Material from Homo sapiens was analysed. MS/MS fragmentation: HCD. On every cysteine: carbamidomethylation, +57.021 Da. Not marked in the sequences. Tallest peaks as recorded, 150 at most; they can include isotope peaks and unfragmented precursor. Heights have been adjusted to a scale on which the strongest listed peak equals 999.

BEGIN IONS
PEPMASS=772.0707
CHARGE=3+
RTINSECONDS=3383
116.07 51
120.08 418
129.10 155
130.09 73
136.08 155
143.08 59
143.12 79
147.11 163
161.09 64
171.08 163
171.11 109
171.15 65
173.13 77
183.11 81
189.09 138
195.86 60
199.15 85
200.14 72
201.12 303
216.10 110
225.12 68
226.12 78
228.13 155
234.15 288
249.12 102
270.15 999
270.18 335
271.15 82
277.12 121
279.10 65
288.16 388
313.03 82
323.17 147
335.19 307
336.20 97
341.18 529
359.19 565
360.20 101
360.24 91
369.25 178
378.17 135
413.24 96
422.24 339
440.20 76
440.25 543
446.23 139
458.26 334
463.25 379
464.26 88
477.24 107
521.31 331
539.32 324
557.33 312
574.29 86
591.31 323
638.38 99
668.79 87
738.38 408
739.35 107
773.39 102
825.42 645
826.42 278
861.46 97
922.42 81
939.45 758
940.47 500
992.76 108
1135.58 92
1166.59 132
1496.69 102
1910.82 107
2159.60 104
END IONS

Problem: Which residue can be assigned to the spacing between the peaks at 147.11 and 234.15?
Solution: A residue mass of 87.03, that of serine (S), matches the observed gap of 87.04.

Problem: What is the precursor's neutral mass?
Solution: Result 2313.190 Da; calc: (m/z − 1.00728) × 3.

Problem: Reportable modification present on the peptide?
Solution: None to report.

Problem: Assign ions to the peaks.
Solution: 147.11 [y1 +K], 234.15 [y2 +S], 335.19 [y3 +T], 463.25 [y4 +Q], 591.31 [y5 +Q], 738.38 [y6 +F], 825.42 [y7 +S], 939.45 [y8 +N], 1166.59 [y10 +NL], 189.09 [b2 +ST], 288.16 [b3 +V], 359.19 [b4 +A], 458.26 [b5 +V], 557.33 [b6 +V], 129.10 [y1-H2O], 130.09 [y1-NH3], 446.23 [y4-NH3], 574.29 [y5-NH3], 922.42 [y8-NH3], 171.08 [b2-H2O], 270.15 [b3-H2O], 341.18 [b4-H2O], 440.25 [b5-H2O], 539.32 [b6-H2O], 638.38 [b7-H2O], 161.09 [a2], 143.12 [int(VA-CO)], 171.11 [int(VA)], 171.15 [int(VV-CO)], 173.13 [int(TV-CO)], 183.11 [int(TV-H2O)], 199.15 [int(VV)], 200.14 [int(NL-CO)], 201.12 [int(TV)], 216.10 [int(TN)], 228.13 [int(NL)], 270.18 [int(VAV)], 279.10 [int(YD)], 369.25 [int(VAVV)], 378.17 [int(VYD)], 477.24 [int(VVYD)], 120.08 [imm F], 136.08 [imm Y], 271.15 [b3-H2O iso1], 336.20 [y3 iso1], 360.20 [b4 iso1], 826.42 [y7 iso1]

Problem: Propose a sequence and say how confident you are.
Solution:
1. STVAVVVYDITNLNSFQQTSK	99%

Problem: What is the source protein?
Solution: Ras-related protein Rab-6B (RAB6B, Q9NRW1), residues 86 to 106.

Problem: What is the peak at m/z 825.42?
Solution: The ion y7 gives the peak at m/z 825.42; it corresponds to the last 7 residues (SFQQTSK), charge 1+.